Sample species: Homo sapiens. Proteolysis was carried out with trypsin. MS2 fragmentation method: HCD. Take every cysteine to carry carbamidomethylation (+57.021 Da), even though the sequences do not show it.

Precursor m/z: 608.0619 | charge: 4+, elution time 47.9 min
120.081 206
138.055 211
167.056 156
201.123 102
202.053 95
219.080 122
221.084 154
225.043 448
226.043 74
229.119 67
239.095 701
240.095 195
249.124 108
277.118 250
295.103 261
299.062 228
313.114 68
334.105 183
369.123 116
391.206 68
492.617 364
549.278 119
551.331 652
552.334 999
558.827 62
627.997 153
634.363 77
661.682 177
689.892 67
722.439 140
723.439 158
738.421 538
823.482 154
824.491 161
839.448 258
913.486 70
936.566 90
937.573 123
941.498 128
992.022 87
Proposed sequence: AM[Oxidation]DLTGFSDPYVKASLISEGRR
Match probability: 0.90
Elemental formula: C105H169N29O35S | Calculated monoisotopic mass: 2428.2057 Da | Share of listed intensity explained: 28% | Backbone bonds with an ion: 8 of 21 | Source protein: Synaptotagmin-3 (SYT3, Q9BQG1) | Protein's organism: Homo sapiens | Residues whose order the peaks leave open: A1-M2, G6-F7, S8-D9, Y11-V12, K13-R22
Ions assigned:
120.081 206 imm F
138.055 211 n/a
167.056 156 n/a
201.123 102 n/a
202.053 95 n/a
219.080 122 b(2)
221.084 154 n/a
225.043 448 n/a
226.043 74 n/a
229.119 67 n/a
239.095 701 n/a
240.095 195 n/a
249.124 108 n/a
277.118 250 n/a
295.103 261 n/a
299.062 228 n/a
313.114 68 n/a
334.105 183 b(3)
369.123 116 n/a
391.206 68 n/a
492.617 364 y(13) 3+
549.278 119 n/a
551.331 652 n/a
552.334 999 n/a
558.827 62 y(10) 2+
627.997 153 y(17) 3+
634.363 77 n/a
661.682 177 y(18) 3+
689.892 67 y(12) 2+
722.439 140 n/a
723.439 158 n/a
738.421 538 y(13) 2+
823.482 154 n/a
824.491 161 n/a
839.448 258 y(15) 2+
913.486 70 n/a
936.566 90 n/a
937.573 123 n/a
941.498 128 y(17) 2+
992.022 87 y(18) 2+